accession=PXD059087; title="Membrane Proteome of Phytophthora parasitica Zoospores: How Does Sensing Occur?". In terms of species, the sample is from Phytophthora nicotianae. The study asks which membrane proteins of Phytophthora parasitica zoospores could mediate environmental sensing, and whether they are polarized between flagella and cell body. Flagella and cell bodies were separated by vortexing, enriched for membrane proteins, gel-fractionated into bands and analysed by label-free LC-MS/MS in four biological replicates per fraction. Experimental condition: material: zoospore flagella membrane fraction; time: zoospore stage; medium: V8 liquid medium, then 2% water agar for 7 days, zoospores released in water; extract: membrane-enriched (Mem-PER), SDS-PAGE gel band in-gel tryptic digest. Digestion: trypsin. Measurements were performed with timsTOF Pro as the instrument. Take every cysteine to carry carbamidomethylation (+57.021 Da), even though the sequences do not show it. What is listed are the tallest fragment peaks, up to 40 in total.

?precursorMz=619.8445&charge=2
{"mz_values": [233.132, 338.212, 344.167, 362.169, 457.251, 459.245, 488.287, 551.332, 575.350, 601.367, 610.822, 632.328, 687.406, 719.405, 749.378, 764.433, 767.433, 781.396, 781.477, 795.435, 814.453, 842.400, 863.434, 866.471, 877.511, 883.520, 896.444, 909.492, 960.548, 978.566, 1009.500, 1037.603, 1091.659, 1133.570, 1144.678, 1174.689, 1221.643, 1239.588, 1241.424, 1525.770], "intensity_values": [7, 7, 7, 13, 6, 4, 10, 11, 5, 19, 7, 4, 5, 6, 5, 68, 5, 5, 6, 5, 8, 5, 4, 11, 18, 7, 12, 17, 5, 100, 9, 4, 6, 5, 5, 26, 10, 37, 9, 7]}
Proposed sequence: M[Oxidation]ITIYINNIK [very strong]
Calculated mass: 1237.6740 Da
Error: +0.3 ppm
Explained intensity: 52%
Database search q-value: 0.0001
From protein: NADH dehydrogenase subunit 11 (nad11, A0A222AK80)
Species: Phytophthora nicotianae
Observed mass: 1237.674 Da
Order taken from the database: N7-K10
Identified fragments:
978.566 y8
764.433 y6
601.367 y5
877.511 y7
362.169 b3
488.287 y4
233.132 a2
344.167 b3-H2O
457.251 b4-H2O
1091.659 y9
687.406 b6-CH4SO
960.548 y8-H2O